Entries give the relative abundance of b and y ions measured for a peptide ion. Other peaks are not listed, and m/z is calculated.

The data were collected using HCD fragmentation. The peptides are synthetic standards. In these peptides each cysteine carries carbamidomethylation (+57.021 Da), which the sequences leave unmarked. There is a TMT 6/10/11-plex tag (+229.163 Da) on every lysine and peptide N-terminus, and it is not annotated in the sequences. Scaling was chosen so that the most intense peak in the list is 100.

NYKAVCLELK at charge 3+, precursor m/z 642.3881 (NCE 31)
344.213	13	b1
376.276	40	y1
432.771	23	b3++
468.289	34	b4++
489.360	40	y2
517.824	100	b5++
597.839	66	b6++
618.402	37	y3
654.381	45	b7++
709.944	8	y8++
718.902	68	b8++
731.486	29	y4
775.444	29	b9++
791.476	23	y9++
891.517	64	y5
990.586	12	y6
1034.640	9	b5
1061.623	13	y7

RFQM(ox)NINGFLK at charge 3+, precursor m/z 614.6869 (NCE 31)
193.639	2	b1++
245.184	2	y2++
318.718	2	y3++
331.203	4	b3++
376.276	84	y1
386.271	4	b1
404.720	8	b4++
461.742	35	b5++
489.360	82	y2
518.284	34	b6++
575.305	47	b7++
591.331	3	y8++
603.816	25	b8++
636.428	32	y3
661.398	4	b3
677.350	16	b9++
693.450	86	y4
728.895	2	y10++
733.892	10	b10++
807.493	100	y5
920.577	9	y6
922.477	8	b5
1034.620	8	y7
1035.561	7	b6
1206.625	3	b8

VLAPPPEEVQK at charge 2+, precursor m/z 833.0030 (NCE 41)
329.239	93	b1
376.276	24	y1
442.323	100	b2
479.774	6	y6++
504.334	27	y2
513.360	61	b3
528.300	25	y7++
576.827	3	y8++
603.403	17	y3
610.413	4	b4
732.445	13	y4
861.488	5	y5
958.541	30	y6
1055.593	40	y7
1152.646	31	y8
1223.683	3	y9

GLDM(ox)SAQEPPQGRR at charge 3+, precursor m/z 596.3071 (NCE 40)
175.119	27	y1
194.624	1	y3++
258.654	2	y4++
287.192	6	b1
307.180	27	y5++
331.220	1	y2
355.706	100	y6++
388.242	3	y3
400.276	10	b2
420.228	2	y7++
484.257	2	y8++
515.303	49	b3
516.300	13	y4
519.776	15	y9++
563.292	7	y10++
613.353	17	y5
636.809	1	y11++
662.338	10	b4
710.406	31	y6
749.370	10	b5
820.407	8	b6
839.448	3	y7
948.466	3	b7
967.507	2	y8
1077.508	3	b8

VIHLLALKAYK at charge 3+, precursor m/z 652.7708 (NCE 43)
290.194	15	b3++
329.239	100	b1
346.736	8	b4++
376.276	74	y1
442.323	60	b2
484.321	6	y4++
539.339	23	y2
540.863	10	y5++
576.381	17	y6++
579.382	44	b3
610.376	34	y3
632.923	16	y7++
673.968	6	b8++
689.465	10	y8++
692.466	19	b4
757.995	10	y9++
805.550	12	b5
814.537	7	y10++
876.587	10	b6
967.634	8	y4
989.671	5	b7
1080.718	4	y5
1151.755	7	y6
1264.839	5	y7

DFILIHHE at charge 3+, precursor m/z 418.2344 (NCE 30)
148.060	4	y1
268.135	8	y4++
285.119	56	y2
324.677	8	y5++
345.197	30	b1
422.178	37	y3
492.266	100	b2
535.262	24	y4
605.350	61	b3
648.346	29	y5
718.434	16	b4
831.518	2	b5

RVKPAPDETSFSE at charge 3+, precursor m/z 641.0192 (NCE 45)
148.060	62	y1
193.639	4	b1++
235.092	47	y2
386.271	17	b1
421.802	12	b3++
485.340	43	b2
505.847	18	b5++
554.374	7	b6++
611.887	100	b7++
676.409	28	b8++
726.932	13	b9++

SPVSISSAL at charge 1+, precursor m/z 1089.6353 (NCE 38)
203.139	2	y2
317.202	90	b1
377.203	2	y4
414.255	7	b2
513.323	46	b3
600.355	100	b4
713.440	24	b5
773.440	2	y8
800.472	22	b6
887.504	14	b7
958.541	5	b8

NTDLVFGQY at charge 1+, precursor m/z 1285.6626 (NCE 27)
344.213	5	b1
445.261	6	b2
514.230	2	y4
560.288	44	b3
673.372	48	b4
772.440	100	b5
919.509	61	b6
976.530	24	b7
1104.589	49	b8

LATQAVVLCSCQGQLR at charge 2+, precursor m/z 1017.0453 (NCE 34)
175.119	36	y1
288.203	6	y2
343.254	100	b1
414.291	83	b2
416.262	3	y3
473.283	11	y4
515.339	44	b3
601.342	7	y5
643.398	53	b4
714.435	67	b5
761.372	6	y6
813.503	59	b6
848.404	13	y7
912.572	42	b7
1025.656	20	b8
1121.519	23	y9
1185.686	4	b9
1220.587	26	y10
1272.718	2	b10
1319.656	14	y11
1390.693	12	y12
1518.752	5	y13
1619.799	6	y14
1690.836	6	y15

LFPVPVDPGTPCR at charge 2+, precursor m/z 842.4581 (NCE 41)
175.119	10	y1
343.254	43	b1
432.202	6	y3
490.323	29	b2
533.250	1	y4
587.375	6	b3
590.271	1	y5
686.444	9	b4
687.324	100	y6
997.592	4	b7
1194.594	3	y11
1341.662	1	y12